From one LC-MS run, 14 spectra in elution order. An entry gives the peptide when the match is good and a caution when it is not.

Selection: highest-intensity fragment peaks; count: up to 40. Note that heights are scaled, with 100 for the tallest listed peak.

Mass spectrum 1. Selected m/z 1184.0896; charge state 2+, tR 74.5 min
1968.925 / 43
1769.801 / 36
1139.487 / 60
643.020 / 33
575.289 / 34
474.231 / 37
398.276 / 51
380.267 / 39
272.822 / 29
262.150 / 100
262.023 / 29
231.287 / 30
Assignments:
* 262.15 = y_2
* 380.27 = b_4-H2O
* 398.28 = b_4
* 474.23 = y_4
* 575.29 = y_5
* 1139.49 = y_11
* 1968.93 = y_19
Peptide candidates:
* LGKVLSSQEATIESSSSSTPDSR at M+1: tentative

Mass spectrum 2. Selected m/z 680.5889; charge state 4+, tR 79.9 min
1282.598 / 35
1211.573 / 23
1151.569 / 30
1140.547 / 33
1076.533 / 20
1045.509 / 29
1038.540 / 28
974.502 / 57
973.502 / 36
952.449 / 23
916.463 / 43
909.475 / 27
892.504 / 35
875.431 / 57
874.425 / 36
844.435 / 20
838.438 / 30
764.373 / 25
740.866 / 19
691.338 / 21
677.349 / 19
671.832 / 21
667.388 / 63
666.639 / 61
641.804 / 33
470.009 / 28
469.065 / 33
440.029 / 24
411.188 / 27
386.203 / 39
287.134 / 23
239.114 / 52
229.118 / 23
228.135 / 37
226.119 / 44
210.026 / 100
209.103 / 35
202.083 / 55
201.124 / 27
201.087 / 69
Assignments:
* 239.11 = b_2
* 641.80 = y_12^2+
* 691.34 = y_13^2+
* 740.87 = y_14^2+
* 764.37 = y_6
* 838.44 = b_8
* 875.43 = b_18-NH3^2+
* 909.48 = b_9
* 952.45 = y_8
* 1076.53 = y_10-CH4SO
* 1140.55 = y_10
* 1211.57 = y_11
* 1282.60 = y_12
Peptide candidates:
* THAKAETVAEAEVVAASTSTM(+15.99)ENAKR at M+1: fairly confident

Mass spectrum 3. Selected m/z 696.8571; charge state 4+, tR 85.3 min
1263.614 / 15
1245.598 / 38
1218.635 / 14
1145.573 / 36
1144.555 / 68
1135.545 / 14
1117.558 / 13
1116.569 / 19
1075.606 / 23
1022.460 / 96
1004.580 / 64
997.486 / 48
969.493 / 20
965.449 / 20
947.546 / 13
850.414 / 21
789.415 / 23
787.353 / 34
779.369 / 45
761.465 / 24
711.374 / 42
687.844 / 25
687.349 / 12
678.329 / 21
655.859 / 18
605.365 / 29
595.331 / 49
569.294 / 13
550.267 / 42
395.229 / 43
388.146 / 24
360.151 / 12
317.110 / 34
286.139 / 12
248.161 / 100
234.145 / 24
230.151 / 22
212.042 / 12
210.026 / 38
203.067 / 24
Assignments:
* 234.15 = y_2
* 286.14 = int. LGD
* 550.27 = y_5
* 569.29 = b_11^2+
* 678.33 = y_6
* 711.37 = b_14^2+
* 779.37 = y_7
* 789.42 = b_16^2+
* 850.41 = y_8
* 965.45 = y_9
* 1022.46 = y_10
* 1117.56 = b_23^2+
* 1135.55 = y_11
* 1218.64 = b_12-H2O
* 1245.60 = y_13-H2O
* 1263.61 = y_13
Peptide candidates:
* VKLAAEHTAESVGQVGALGDATQGC(+57.02)VSK at M+1: fairly confident

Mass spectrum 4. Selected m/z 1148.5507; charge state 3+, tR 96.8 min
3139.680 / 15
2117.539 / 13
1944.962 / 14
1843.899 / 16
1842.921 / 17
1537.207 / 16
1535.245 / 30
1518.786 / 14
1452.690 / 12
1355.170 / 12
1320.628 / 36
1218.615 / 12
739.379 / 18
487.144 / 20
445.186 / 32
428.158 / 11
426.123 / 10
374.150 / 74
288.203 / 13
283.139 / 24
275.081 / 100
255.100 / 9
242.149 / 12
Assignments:
* 275.08 = b_2
* 288.20 = y_2
* 374.15 = b_3
* 428.16 = b_4-NH3
* 445.19 = b_4
* 1842.92 = y_16
Peptide candidates:
* NC(+57.02)VASTTATTSSFAVTPDHFQSSSPVEKSELR at M+2: tentative

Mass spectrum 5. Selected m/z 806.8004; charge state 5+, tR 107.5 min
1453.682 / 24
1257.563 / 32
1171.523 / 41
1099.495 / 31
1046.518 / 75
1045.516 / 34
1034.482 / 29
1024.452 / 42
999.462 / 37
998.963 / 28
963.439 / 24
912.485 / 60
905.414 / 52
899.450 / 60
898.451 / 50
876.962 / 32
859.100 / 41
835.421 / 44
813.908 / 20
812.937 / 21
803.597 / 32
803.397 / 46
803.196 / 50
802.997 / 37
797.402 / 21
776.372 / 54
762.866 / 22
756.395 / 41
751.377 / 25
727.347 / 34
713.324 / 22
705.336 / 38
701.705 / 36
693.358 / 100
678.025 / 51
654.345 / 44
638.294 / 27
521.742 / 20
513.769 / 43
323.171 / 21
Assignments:
* 513.77 = b_9^2+
* 521.74 = y_9^2+
* 654.35 = b_18^3+
* 678.03 = b_19^3+
* 701.71 = b_20^3+
* 705.34 = y_6
* 727.35 = y_14^2+
* 756.40 = b_14^2+
* 762.87 = y_15^2+
* 776.37 = y_7
* 803.00 = p-NH3^5+
* 803.20 = p-NH3^5+ iso1
* 803.40 = p-NH3^5+ iso2
* 803.60 = p-NH3^5+ iso3
* 812.94 = b_15^2+
* 835.42 = b_24^3+
* 859.10 = b_25^3+
* 876.96 = b_16^2+
* 905.41 = y_8
* 912.49 = b_17^2+
* 963.44 = y_19^2+
* 998.96 = y_20^2+
* 999.46 = y_20^2+ iso1
* 1034.48 = y_21^2+
* 1099.50 = y_10
* 1257.56 = y_12
* 1453.68 = y_14
Peptide candidates:
* RLEAIRDGDTAALELQAHAASQADAPVSAGHEAAMQAER at M+2: fairly confident

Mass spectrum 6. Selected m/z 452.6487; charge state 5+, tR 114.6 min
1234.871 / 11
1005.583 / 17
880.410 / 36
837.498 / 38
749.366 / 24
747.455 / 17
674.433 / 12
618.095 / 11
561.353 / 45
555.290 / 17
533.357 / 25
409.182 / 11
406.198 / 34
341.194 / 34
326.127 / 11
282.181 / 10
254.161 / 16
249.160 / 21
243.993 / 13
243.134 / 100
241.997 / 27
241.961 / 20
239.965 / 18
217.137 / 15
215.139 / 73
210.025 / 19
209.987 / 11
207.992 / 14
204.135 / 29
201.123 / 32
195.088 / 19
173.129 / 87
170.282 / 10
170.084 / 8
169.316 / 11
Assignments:
* 204.14 = y_2
* 215.14 = a_2
* 243.13 = b_2
* 326.13 = int. MGH
* 341.19 = y_3
* 406.20 = b_3
* 409.18 = int. GHVD
* 555.29 = y_5
* 561.35 = int. PRPPI
* 749.37 = y_7
* 880.41 = y_8
Peptide candidates:
* IEYLPRPPIVSIMGHVDHGK at M+1: fairly confident

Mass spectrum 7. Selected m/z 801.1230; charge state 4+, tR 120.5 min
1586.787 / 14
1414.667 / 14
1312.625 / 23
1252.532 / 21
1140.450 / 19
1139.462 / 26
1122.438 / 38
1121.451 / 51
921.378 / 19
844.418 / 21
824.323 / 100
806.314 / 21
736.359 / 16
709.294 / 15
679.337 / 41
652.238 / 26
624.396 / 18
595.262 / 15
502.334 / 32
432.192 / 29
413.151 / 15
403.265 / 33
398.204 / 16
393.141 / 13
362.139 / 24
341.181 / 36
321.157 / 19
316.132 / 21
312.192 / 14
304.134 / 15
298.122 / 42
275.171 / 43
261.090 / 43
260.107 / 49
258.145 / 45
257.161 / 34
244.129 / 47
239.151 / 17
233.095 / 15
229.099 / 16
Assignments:
* 229.10 = int. PM
* 233.10 = int. ME-CO
* 257.16 = y_2-H2O
* 258.15 = y_2-NH3
* 260.11 = int. MQ
* 261.09 = int. ME
* 275.17 = y_2
* 298.12 = int. PMS-H2O
* 304.13 = b_3
* 316.13 = int. PMS
* 362.14 = int. MET
* 393.14 = int. YND
* 403.27 = y_3
* 432.19 = b_4
* 502.33 = y_4
* 595.26 = b_5
* 709.29 = b_6
* 806.31 = b_7-H2O
* 824.32 = b_7
* 844.42 = y_14^2+
* 921.38 = b_8
* 1121.45 = b_10-H2O
* 1122.44 = b_10-NH3
* 1139.46 = b_10
* 1252.53 = b_11
* 1586.79 = y_13
Peptide candidates:
* TAMQYNDPMSLMETPDEELSREEVKQK at M+2: confident

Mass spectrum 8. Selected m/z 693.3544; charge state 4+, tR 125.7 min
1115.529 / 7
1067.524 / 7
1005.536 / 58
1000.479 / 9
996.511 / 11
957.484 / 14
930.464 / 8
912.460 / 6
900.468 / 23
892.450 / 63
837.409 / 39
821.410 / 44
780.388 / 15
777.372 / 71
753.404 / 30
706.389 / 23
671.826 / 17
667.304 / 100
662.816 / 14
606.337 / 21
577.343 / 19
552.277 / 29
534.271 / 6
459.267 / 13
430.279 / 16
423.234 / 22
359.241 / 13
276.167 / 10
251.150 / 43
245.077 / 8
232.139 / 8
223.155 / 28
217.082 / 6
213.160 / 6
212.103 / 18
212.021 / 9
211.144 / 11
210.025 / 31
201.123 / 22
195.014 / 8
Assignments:
* 201.12 = int. SL
* 211.14 = int. PL
* 212.10 = int. PN
* 217.08 = int. ES
* 223.16 = int. LH-CO
* 245.08 = int. DE
* 251.15 = int. LH
* 359.24 = y_3
* 430.28 = y_4
* 534.27 = b_9^2+
* 577.34 = y_5
* 662.82 = b_12-H2O^2+
* 671.83 = b_12^2+
* 706.39 = y_6
* 777.37 = b_14^2+
* 780.39 = b_21^3+
* 821.41 = y_7
* 892.45 = y_8
* 912.46 = b_8-H2O
* 930.46 = b_8
* 1005.54 = y_9
* 1067.52 = b_9
Peptide candidates:
* RPPESYSLHTSSPNPLLADEFAALR at M+2: fairly confident
* RPPESYSLHTSSPN(+0.98)PLLADEFAALR at M+1: doubtful

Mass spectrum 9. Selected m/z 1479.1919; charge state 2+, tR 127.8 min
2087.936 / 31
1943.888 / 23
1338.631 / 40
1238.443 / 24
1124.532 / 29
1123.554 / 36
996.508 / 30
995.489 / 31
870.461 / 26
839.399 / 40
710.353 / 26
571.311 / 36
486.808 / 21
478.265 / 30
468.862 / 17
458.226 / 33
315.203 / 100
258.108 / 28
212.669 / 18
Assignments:
* 258.11 = int. EQ
* 315.20 = y_3
* 458.23 = b_4
* 478.27 = y_4
* 571.31 = b_5
* 710.35 = y_6
* 839.40 = y_7
* 870.46 = b_8
* 995.49 = y_9
* 996.51 = b_10-H2O
* 1123.55 = y_11
* 1338.63 = y_13
* 1943.89 = b_20-H2O
Peptide candidates:
* TVEQLLDAGSSSDTDVSQGAGVEMTYPAK at M+1: fairly confident

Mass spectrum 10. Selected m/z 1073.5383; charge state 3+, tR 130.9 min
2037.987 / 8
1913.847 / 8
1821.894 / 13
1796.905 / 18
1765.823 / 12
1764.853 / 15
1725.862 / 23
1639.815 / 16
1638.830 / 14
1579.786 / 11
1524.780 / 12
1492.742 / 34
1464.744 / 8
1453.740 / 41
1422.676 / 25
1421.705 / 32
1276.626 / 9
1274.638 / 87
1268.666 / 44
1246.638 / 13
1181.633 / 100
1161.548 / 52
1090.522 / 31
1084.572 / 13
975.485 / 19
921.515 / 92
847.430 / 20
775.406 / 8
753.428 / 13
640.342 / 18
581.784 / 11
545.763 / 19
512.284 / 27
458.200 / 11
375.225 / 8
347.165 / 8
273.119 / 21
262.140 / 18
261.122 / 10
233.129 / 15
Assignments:
* 233.13 = int. PY-CO
* 261.12 = int. PY
* 262.14 = y_2
* 273.12 = int. GQS
* 375.23 = y_3
* 512.28 = y_4
* 545.76 = b_9^2+
* 640.34 = y_5
* 753.43 = y_6
* 847.43 = b_7
* 921.52 = y_8
* 975.49 = b_8
* 1084.57 = y_9
* 1090.52 = b_9
* 1161.55 = b_10
* 1181.63 = y_10
* 1246.64 = a_11
* 1268.67 = y_11
* 1274.64 = b_11
* 1421.71 = b_12
* 1453.74 = y_13
* 1464.74 = a_13
* 1492.74 = b_13
* 1524.78 = y_14
* 1579.79 = b_14
* 1638.83 = y_16
* 1725.86 = y_17
* 1764.85 = b_17
* 1796.91 = y_18
* 1821.89 = b_18
Peptide candidates:
* VFDRESIQDALFASGGAGQSPYPALQHIDK at M+1: confident

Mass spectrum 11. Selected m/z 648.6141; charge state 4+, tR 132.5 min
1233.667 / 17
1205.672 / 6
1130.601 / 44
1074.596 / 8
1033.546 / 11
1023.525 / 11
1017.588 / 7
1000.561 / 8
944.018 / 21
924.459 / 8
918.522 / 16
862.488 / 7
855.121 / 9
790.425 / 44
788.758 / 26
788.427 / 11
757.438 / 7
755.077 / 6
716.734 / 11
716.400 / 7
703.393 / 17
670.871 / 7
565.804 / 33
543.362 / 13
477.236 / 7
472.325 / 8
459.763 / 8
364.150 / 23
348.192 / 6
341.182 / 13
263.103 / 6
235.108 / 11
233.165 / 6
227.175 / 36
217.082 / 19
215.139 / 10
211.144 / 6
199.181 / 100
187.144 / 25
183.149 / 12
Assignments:
* 183.15 = int. PL-CO
* 187.14 = int. LT-CO
* 199.18 = a_2
* 211.14 = int. PL
* 215.14 = int. LT
* 217.08 = int. TD
* 227.18 = b_2
* 235.11 = int. DF-CO
* 263.10 = int. DF
* 341.18 = int. PDK
* 364.15 = int. TDF
* 459.76 = y_8^2+
* 472.33 = y_4
* 477.24 = int. LTDF
* 543.36 = y_5
* 565.80 = y_10^2+
* 670.87 = y_12^2+
* 716.40 = y_18^3+
* 716.73 = y_18^3+ iso1
* 788.43 = y_20^3+
* 788.76 = y_20^3+ iso1
* 790.43 = y_7
* 862.49 = y_15^2+
* 918.52 = y_8
* 944.02 = b_16^2+
* 1000.56 = y_17^2+
* 1033.55 = y_9
* 1130.60 = y_10
Peptide candidates:
* LLTDFLYQRVPLPDKSC(+57.02)AAILR at M+2: fairly confident
* LLTDFLYQRVPLPDKSC(+57.02)AALIR at M+2: doubtful

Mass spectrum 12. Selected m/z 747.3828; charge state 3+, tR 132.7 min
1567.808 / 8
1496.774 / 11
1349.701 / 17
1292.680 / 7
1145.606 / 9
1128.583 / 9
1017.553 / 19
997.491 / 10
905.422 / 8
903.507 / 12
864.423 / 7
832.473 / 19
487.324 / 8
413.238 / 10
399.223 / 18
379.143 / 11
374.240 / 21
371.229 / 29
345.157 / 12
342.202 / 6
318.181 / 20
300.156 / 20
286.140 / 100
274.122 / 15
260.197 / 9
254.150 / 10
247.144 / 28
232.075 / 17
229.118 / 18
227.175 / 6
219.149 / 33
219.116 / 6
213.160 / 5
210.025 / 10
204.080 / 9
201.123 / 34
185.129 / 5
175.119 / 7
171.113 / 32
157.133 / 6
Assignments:
* 171.11 = b_2
* 201.12 = int. DI-CO
* 204.08 = int. C(+57.02)A-CO
* 227.18 = int. IL
* 229.12 = int. DI
* 232.08 = int. C(+57.02)A
* 260.20 = y_2
* 274.12 = int. LC(+57.02)
* 286.14 = b_3
* 300.16 = int. ADI
* 342.20 = int. DIL
* 345.16 = int. LC(+57.02)A
* 371.23 = a_4
* 374.24 = y_3
* 379.14 = int. C(+57.02)AF
* 399.22 = b_4
* 413.24 = int. ADIL
* 487.32 = y_4
* 832.47 = y_7
* 864.42 = y_15^2+
* 903.51 = y_8
* 1017.55 = y_9
* 1128.58 = y_10-NH3
* 1145.61 = y_10
* 1292.68 = y_11
* 1349.70 = y_12
* 1496.77 = y_13
* 1567.81 = y_14
Peptide candidates:
* VADILC(+57.02)AFGFQNAGC(+57.02)KINLK at M+1: confident

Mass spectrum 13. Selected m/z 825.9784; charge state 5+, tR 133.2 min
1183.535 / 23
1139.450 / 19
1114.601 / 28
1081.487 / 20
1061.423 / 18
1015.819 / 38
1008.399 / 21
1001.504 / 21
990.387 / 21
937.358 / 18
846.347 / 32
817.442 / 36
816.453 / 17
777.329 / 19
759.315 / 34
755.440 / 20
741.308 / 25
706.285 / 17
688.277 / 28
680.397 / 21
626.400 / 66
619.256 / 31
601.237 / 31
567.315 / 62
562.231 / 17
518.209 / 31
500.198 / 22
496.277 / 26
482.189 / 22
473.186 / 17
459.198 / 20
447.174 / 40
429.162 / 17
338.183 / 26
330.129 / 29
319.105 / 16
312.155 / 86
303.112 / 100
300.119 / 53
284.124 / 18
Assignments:
* 284.12 = int. APD
* 300.12 = b_3-H2O
* 303.11 = int. AC(+57.02)A
* 312.16 = int. PDV
* 319.11 = int. SAC(+57.02)
* 330.13 = int. EEA
* 429.16 = b_4-H2O
* 447.17 = b_4
* 496.28 = int. PDVLA
* 500.20 = b_5-H2O
* 518.21 = b_5
* 567.32 = int. PDVLAA
* 619.26 = b_6
* 626.40 = y_5
* 688.28 = b_7-H2O
* 706.29 = b_7
* 755.44 = y_6
* 759.32 = b_8-H2O
* 777.33 = b_8
* 937.36 = b_9
* 990.39 = b_10-H2O
* 1008.40 = b_10
* 1015.82 = y_26^3+
* 1061.42 = b_11-H2O
* 1114.60 = y_9
* 1183.54 = y_19^2+
Peptide candidates:
* STEEATSAC(+57.02)AAPDVLAAIHDC(+57.02)IDQAC(+57.02)HDAC(+57.02)KEPLQLR at M+2: fairly confident

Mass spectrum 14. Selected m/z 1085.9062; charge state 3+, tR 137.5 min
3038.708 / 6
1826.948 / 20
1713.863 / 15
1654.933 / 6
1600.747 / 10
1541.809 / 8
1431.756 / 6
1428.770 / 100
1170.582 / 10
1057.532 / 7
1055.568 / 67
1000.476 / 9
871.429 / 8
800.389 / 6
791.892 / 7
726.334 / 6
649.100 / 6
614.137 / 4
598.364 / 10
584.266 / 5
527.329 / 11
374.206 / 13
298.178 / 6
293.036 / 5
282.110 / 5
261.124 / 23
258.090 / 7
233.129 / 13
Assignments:
* 233.13 = int. PY-CO
* 258.09 = int. PC(+57.02)
* 261.12 = int. PY
* 374.21 = int. LPY
* 527.33 = y_5
* 598.36 = y_6
* 791.89 = b_15-H2O^2+
* 800.39 = b_7
* 871.43 = b_8
* 1000.48 = b_9
* 1055.57 = y_10
* 1170.58 = b_11
* 1428.77 = y_13
* 1654.93 = y_15
* 1713.86 = b_16
* 1826.95 = b_17
Peptide candidates:
* RLNESAEAEGLDTTLLLPYLPC(+57.02)TVAPALAR at M+1: fairly confident

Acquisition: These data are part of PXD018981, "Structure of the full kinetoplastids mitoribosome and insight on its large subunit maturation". Species listed for the study: Leishmania tarentolae and Trypanosoma cruzi cruzi. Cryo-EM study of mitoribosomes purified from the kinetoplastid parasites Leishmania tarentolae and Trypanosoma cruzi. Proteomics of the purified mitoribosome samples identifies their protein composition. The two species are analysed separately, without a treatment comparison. Proteins precipitated in cold ammonium acetate/methanol, digested with trypsin, analysed by nanoLC-MS/MS on a Q Exactive Plus with EASY-nanoLC 1000, label-free. Digest: trypsin. Precursors were fragmented using HCD.